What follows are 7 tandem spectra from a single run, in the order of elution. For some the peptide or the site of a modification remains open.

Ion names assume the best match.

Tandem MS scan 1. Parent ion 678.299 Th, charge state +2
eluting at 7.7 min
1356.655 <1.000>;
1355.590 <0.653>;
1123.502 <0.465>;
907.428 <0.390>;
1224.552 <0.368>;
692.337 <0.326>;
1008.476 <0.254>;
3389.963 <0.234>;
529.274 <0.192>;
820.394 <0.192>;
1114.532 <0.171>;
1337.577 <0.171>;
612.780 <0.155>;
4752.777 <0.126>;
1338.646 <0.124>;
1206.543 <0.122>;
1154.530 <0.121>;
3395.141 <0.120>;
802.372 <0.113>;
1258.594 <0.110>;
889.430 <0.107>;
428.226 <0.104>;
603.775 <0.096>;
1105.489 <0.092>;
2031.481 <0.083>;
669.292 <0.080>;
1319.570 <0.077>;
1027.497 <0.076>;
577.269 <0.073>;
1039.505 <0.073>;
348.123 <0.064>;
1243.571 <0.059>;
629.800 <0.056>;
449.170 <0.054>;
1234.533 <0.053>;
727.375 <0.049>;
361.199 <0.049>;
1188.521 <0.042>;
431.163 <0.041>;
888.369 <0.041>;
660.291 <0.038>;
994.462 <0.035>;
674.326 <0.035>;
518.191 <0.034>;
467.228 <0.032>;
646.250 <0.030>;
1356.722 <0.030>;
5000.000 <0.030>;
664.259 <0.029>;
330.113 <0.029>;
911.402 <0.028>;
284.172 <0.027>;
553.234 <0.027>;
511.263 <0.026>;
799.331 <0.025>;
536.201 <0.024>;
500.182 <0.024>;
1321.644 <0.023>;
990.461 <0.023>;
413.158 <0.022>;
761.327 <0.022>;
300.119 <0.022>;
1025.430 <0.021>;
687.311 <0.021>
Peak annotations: y2 284.172 | y4 428.226 | y5 529.274 | y6 692.337 | y7 820.394 | y8 907.428 | y9 1008.476 | y10 1123.502 | y11 1224.552 | y11²⁺ 612.780 | b3 348.123 | b4 449.170 | b5 536.201 | b6 664.259 | y5-H2O 511.263 | y6-H2O 674.326 | y9-H2O 990.461 | y10-H2O 1105.489 | y11-H2O 1206.543 | y11-H2O²⁺ 603.775 | b3-H2O 330.113 | b4-H2O 431.163 | b5-H2O 518.191 | b6-H2O 646.250 | parent-H2O²⁺ 669.292 | parent 1355.590
Peptide candidates:
#1 MTDTSQYTGSHK [99%]
Molecular formula: C55H86N16O22S
Calculated monoisotopic mass: 1354.5823 Da
Share of listed intensity explained: 53%
Cleavages seen: 9 of 11
Measured neutral mass: 1354.583 Da

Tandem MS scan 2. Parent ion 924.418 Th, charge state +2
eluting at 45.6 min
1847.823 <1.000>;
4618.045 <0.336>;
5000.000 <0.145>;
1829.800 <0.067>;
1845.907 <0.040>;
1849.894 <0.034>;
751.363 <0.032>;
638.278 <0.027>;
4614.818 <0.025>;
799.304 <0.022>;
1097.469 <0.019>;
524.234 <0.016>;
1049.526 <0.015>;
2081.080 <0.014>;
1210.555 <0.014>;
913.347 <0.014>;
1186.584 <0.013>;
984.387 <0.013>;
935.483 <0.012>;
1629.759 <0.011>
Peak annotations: y4 524.234 | y5 638.278 | y6 751.363 | y8 935.483 | y9 1049.526 | y10 1186.584 | y14 1629.759 | b7 799.304 | b8 913.347 | b9 984.387 | b10 1097.469 | b11 1210.555 | parent 1847.823
Peptide candidates:
#1 MSQEDAHNAILNFDDK [90%]
Molecular formula: C77H118N22O29S
Calculated monoisotopic mass: 1846.8156 Da
Share of listed intensity explained: 65%
Cleavages seen: 8 of 15
Measured neutral mass: 1846.821 Da

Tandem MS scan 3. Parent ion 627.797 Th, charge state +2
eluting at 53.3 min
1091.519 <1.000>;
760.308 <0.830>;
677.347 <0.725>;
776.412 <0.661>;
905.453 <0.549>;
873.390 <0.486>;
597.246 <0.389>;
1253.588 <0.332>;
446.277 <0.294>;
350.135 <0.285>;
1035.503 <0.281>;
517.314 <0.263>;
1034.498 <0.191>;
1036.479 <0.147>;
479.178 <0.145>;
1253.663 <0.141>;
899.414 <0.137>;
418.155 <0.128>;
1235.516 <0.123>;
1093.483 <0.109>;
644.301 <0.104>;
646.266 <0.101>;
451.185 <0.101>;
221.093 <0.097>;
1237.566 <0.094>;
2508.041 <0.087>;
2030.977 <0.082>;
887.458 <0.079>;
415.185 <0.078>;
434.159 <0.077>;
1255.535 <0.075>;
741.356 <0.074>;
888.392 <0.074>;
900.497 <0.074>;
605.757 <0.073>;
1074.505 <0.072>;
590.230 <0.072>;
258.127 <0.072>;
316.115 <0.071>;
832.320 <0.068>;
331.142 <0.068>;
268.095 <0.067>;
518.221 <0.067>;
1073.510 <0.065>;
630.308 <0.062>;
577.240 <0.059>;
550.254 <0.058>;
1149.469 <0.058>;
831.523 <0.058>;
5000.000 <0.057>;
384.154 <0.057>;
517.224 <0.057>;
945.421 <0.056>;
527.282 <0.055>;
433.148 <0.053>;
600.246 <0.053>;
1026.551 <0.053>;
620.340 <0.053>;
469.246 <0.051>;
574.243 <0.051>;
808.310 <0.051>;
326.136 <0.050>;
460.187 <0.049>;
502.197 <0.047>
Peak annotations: y3 446.277 | y4 517.314 | y5 677.347 | y6 776.412 | y7 905.453 | y8 1034.498 | y9 1091.519 | b2 221.093 | b3 350.135 | b4 479.178 | y9-H2O 1073.510 | a4 451.185 | int GEE 316.115 | int VC(+57.02)A 331.142 | int GEEV 415.185 | int C(+57.02)AW 418.155 | int EVC(+57.02)A 460.187 | int VC(+57.02)AW 517.224 | y9-H2O isotope 1074.505
Peptide candidates:
#1 YGEEVC(+57.02)AWIK [99%]
Molecular formula: C57H83N13O17S
Calculated monoisotopic mass: 1253.5751 Da
Share of listed intensity explained: 48%
Cleavages seen: 7 of 9
Measured neutral mass: 1253.579 Da

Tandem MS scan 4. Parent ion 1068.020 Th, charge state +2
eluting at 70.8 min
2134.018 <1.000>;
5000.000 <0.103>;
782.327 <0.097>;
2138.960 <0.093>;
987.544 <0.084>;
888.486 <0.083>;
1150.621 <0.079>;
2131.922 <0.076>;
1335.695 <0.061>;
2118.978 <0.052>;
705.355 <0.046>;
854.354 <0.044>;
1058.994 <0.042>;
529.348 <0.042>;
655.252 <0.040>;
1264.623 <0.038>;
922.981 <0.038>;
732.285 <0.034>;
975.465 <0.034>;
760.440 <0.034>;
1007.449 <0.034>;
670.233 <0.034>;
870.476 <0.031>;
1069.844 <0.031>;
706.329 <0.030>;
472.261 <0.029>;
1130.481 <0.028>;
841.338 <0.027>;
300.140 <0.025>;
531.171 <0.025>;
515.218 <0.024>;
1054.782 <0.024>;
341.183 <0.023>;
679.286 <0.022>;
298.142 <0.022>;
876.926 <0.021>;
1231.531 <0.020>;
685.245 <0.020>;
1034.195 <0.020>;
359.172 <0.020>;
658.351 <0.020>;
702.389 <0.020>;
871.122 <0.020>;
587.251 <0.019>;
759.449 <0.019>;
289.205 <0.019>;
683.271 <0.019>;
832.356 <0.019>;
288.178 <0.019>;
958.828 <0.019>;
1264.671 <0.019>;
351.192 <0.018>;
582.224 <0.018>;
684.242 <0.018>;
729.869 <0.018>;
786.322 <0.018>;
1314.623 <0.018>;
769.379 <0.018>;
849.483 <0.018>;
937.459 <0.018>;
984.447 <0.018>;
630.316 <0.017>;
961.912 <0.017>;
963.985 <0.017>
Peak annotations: y4 529.348 | y6 759.449 | y7 888.486 | y8 987.544 | y9 1150.621 | y10 1264.671 | y11 1335.695 | y7-H2O 870.476 | b7-H2O 683.271 | b7-NH3 684.242 | b8-H2O 782.327 | b9-NH3 854.354 | b11-H2O 1130.481 | parent-H2O²⁺ 1058.994
Peptide candidates:
#1 GIDEDGNVANYVETEQILR [90%]
Molecular formula: C90H143N25O35
Calculated monoisotopic mass: 2134.0178 Da
Share of listed intensity explained: 22%
Cleavages seen: 7 of 18
Measured neutral mass: 2134.025 Da

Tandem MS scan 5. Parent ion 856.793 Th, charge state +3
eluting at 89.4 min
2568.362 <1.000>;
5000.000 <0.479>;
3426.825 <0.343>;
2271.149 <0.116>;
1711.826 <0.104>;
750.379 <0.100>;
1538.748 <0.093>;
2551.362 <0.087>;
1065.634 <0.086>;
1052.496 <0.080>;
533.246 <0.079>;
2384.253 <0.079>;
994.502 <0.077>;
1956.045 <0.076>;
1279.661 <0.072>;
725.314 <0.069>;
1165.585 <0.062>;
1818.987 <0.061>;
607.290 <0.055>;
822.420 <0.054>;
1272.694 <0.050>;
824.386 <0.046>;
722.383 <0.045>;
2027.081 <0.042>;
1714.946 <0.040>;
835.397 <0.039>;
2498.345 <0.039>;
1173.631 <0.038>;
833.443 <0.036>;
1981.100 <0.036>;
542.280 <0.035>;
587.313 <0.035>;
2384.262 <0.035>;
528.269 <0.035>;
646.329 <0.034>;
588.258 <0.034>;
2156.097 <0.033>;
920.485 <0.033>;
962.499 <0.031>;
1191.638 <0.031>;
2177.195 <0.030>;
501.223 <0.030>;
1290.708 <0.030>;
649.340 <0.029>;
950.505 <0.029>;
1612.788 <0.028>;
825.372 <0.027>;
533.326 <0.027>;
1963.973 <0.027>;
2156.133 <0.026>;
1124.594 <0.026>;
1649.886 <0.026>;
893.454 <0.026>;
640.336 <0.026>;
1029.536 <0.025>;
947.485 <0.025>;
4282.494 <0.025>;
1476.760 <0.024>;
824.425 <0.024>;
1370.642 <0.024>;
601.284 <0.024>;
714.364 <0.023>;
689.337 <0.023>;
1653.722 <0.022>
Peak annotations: y4 501.223 | y5 588.258 | y6 725.314 | y7 824.386 | y9 1052.496 | y10 1165.585 | y17 1818.987 | y18 1956.045 | y19 2027.081 | y20 2156.133 | y21 2271.149 | y22 2384.253 | b5 542.280 | b7 750.379 | b9 920.485 | b12 1191.638 | b13 1290.708 | b19 1981.100 | b12-H2O 1173.631 | b12-H2O²⁺ 587.313 | b13-H2O 1272.694 | a7 722.383 | parent 2568.362
Peptide candidates:
#1 ALIDEAHGLGLTVLLDLVHSHGC(+57.02)K [99%]
Molecular formula: C113H186N32O34S
Calculated monoisotopic mass: 2567.3530 Da
Share of listed intensity explained: 47%
Cleavages seen: 15 of 23
Measured neutral mass: 2567.357 Da
Probable co-eluting peptide: LC(+57.02)YVALDFEQEMATAASTSSLEK (3+, m/z 855.40): b5 607.290 | y8 822.420 | b7 835.397 | y9 893.454 | y10 994.502

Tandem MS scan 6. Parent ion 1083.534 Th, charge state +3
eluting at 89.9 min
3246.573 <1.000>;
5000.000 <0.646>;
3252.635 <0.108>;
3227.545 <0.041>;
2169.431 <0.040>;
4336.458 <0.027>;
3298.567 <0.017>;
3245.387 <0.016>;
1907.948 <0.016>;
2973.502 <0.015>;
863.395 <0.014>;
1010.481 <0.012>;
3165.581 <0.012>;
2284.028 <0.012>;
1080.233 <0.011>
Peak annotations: y7 863.395 | b17 1907.948
Peptide candidates:
#1 LLNILEEHGIGEEFANQLIDHSTAYEHR [60%]
Measured neutral mass: 3247.580 Da

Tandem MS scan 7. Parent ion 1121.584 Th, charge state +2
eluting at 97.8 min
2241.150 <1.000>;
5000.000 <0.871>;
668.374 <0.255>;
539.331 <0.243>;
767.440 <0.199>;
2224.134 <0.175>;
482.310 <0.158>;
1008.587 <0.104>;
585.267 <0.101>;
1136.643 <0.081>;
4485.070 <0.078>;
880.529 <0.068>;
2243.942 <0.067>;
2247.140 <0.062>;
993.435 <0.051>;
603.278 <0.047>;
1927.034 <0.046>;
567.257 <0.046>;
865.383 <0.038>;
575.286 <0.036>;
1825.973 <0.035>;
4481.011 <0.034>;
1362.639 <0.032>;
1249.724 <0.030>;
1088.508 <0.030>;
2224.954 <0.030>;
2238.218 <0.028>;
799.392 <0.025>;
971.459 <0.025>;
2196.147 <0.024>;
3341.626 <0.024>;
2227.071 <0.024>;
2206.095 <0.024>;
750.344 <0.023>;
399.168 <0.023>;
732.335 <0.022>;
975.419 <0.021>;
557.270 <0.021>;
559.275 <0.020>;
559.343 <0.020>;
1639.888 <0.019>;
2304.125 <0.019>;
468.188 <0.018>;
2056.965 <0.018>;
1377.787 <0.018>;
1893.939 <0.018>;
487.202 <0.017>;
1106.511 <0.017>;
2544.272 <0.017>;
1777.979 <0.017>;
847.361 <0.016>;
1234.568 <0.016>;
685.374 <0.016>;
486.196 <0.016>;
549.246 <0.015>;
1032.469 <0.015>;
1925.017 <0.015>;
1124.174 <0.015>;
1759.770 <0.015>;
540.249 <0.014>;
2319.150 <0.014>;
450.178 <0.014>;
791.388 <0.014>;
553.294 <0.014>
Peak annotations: y4 482.310 | y5 539.331 | y6 668.374 | y7 767.440 | y8 880.529 | y9 1008.587 | y10 1136.643 | y11 1249.724 | y12 1377.787 | y14 1639.888 | y16 1825.973 | y17 1927.034 | b5 603.278 | b6 750.344 | b7 865.383 | b8 993.435 | b9 1106.511 | b10 1234.568 | b11 1362.639 | b3-H2O 399.168 | b4-H2O 486.196 | b5-H2O 585.267 | b6-H2O 732.335 | b7-H2O 847.361 | b8-H2O 975.419 | b9-H2O 1088.508 | a5 575.286
Peptide candidates:
#1 EWTSVFDQLQQIVEGPPLR [99%]
Molecular formula: C102H156N26O31
Calculated monoisotopic mass: 2241.1430 Da
Share of listed intensity explained: 38%
Cleavages seen: 13 of 18
Measured neutral mass: 2241.153 Da

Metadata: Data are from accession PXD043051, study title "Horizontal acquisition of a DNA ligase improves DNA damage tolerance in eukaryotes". Sample from Adineta vaga. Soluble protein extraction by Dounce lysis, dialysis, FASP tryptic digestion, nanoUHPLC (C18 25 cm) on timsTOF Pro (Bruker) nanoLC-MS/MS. Recorded for this sample: material: whole animal soluble protein extract. Proteolysis: trypsin. What were the spectra measured on? timsTOF Pro.